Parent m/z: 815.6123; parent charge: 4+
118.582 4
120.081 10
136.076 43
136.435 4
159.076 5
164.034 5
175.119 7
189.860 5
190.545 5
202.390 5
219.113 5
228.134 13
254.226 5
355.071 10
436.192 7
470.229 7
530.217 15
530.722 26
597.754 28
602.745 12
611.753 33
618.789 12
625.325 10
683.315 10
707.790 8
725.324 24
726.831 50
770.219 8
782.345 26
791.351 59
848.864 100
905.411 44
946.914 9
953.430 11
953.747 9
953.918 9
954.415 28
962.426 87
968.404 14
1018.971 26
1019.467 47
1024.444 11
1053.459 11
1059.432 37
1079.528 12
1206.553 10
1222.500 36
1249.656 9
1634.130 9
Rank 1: TGDQEERQDYINLDESEAAAFDDEWRR selected as M+1 (90%)
Mods: none; Explained intensity: 79%; Source protein: Myeloid leukemia factor 2 (MLF2, Q15773); Position in protein: 172-198; Protein's organism: Homo sapiens; Measured neutral mass: 3258.420 Da (M+1 peak)
Annotated peaks:
m/z 120.08: immonium F
m/z 136.08: immonium Y
m/z 159.08: b2
m/z 175.12: y1
m/z 219.11: int AF
m/z 228.13: int IN
m/z 530.22: b9++
m/z 530.72: b9++ M+1
m/z 602.75: b10-H2O++
m/z 611.75: b10++
m/z 618.79: y10++
m/z 683.32: y11++
m/z 725.32: b12++
m/z 726.83: y12++
m/z 782.35: y13-H2O++
m/z 791.35: y13++
m/z 848.86: y14++
m/z 905.41: y15++
m/z 953.43: y16-H2O++
m/z 953.92: y16-NH3++
m/z 954.42: y16-NH3++ M+1
m/z 962.43: y16++
m/z 1018.97: y17++
m/z 1019.47: y17++ M+1
m/z 1059.43: b9
m/z 1222.50: b10

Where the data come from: Material from Homo sapiens was analysed. For digestion, trypsin was used. Fragmentation: HCD.